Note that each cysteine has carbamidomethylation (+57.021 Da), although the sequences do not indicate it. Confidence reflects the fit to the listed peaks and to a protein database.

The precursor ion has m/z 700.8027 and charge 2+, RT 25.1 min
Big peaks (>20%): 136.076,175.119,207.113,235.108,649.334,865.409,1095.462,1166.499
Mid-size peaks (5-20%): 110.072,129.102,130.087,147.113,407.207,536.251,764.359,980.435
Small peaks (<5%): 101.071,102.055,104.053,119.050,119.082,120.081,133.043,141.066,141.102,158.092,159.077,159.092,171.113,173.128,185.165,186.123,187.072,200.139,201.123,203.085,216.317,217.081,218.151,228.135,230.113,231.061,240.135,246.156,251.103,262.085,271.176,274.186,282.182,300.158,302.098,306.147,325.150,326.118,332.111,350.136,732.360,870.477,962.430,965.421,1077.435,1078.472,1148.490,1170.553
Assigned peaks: E immonium at 102.06, M immonium at 104.05, Y immonium at 136.08, y1-NH3 at 158.09, AD-CO internal at 159.08, y1 at 175.12, AD internal at 187.07, a2 at 207.11, DT internal at 217.08, DD internal at 231.06, b2 at 235.11, ADD internal at 302.10, b3 at 306.15, DDT internal at 332.11, YAD internal at 350.14, y3 at 407.21, y4 at 536.25, y5 at 649.33, y6 at 764.36, y7 at 865.41, y8-H2O at 962.43, y8 at 980.44, b10-H2O at 1077.44, y10-H2O at 1148.49, y10 at 1166.50
Candidates:
1) AYADDTDLETMR [99%]
Mods: none | Molecular formula: C57H89N15O24S | Calculated mass: 1399.5926 Da | Explained intensity: 73% | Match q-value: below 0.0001 | Protein match: Proline--tRNA ligase (EmuJ_000520000, A0A068Y6M9) | Order taken from the database: A1-Y2, T10-M11

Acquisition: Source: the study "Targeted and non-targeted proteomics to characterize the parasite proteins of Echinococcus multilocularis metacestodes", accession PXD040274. Material from Echinococcus multilocularis was analysed. Peptides were produced with trypsin as the protease. The data were collected using HCD fragmentation.